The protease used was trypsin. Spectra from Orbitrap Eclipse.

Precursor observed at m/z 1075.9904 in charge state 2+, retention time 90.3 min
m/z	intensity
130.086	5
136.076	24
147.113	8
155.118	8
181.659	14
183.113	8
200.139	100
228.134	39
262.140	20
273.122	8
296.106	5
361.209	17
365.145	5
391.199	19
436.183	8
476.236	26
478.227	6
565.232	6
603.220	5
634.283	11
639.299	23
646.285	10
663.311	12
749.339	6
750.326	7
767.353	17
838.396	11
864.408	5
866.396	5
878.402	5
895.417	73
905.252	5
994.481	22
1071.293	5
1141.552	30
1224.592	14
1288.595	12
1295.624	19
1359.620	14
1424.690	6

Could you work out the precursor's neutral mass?
From (m/z − 1.00728) × 2 we get 2149.966 Da.

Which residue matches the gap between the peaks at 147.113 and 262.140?
That is a gap of 115.027, so it matches aspartate (D) (residue mass 115.027).

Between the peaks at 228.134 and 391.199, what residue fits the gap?
The observed gap, 163.065, agrees with the residue mass of tyrosine (Y), 163.063.

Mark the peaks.
130.086 y1-NH3, 136.076 immonium Y, 147.113 y1, 200.139 a2, 228.134 b2, 262.140 y2, 273.122 int SNA, 361.209 y3, 365.145 int YSN, 391.199 b3, 436.183 int YSNA, 476.236 y4, 478.227 b4, 639.299 y5, 646.285 b6-NH3, 663.311 b6, 749.339 y6-H2O, 750.326 y6-NH3, 767.353 y6, 838.396 y7, 895.417 y8, 994.481 y9, 1141.552 y10, 1224.592 y11-CH4SO, 1288.595 y11, 1295.624 y12-CH4SO, 1359.620 y12

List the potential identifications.
1) NIYSNAEAM[Oxidation]FVGAQYDVDK, 99%